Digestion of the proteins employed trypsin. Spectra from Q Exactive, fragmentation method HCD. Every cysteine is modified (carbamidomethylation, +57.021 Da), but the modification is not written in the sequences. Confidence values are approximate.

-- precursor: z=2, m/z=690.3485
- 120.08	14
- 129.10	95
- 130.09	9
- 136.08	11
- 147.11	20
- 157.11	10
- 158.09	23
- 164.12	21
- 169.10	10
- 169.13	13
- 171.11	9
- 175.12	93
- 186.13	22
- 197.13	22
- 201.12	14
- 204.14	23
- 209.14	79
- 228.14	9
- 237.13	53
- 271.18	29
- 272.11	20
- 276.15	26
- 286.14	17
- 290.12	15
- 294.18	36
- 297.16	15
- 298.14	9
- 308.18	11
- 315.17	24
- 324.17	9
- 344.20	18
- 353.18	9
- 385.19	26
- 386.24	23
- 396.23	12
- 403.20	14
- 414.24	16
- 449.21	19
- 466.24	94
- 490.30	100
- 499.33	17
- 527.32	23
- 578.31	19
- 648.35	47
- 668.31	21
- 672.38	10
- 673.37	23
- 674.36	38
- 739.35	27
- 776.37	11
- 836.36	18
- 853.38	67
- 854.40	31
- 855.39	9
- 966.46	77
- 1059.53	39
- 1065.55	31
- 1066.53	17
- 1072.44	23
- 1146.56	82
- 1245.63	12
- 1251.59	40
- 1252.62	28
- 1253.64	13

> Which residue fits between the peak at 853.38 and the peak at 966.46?
Between the peaks lies a gap of 113.08, matching leucine or isoleucine (L/I), for which the residue mass is 113.08.

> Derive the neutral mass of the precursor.
From (m/z − 1.00728) × 2 we get 1378.682 Da.

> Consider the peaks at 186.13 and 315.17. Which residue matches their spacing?
The residue matching the gap of 129.04 is glutamate (E), residue mass 129.04.

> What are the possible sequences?
1. KGEVINASDGYAR, confident, 99%

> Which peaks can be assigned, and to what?
136.08 = imm Y | 157.11 = y1-H2O | 158.09 = y1-NH3 | 169.10 = b2-NH3 | 175.12 = y1 | 186.13 = b2 | 286.14 = internal-GEV | 297.16 = b3-H2O | 298.14 = b3-NH3 | 315.17 = b3 | 386.24 = a4 | 396.23 = b4-H2O | 414.24 = b4 | 449.21 = y4-NH3 | 466.24 = y4 | 499.33 = a5 | 527.32 = b5 | 668.31 = y6 | 739.35 = y7 | 836.36 = y8-NH3 | 853.38 = y8 | 966.46 = y9 | 1065.55 = y10 | 1251.59 = y12

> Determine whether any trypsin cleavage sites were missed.
1 missed: after K1.

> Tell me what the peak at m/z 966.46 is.
m/z 966.46 is labelled y9, which refers to the last 9 residues (INASDGYAR), charge 1+.

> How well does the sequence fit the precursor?
The calculated value is m/z 690.3493, and the resulting error is -1.2 ppm.

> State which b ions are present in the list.
b2, b3, b4 and b5.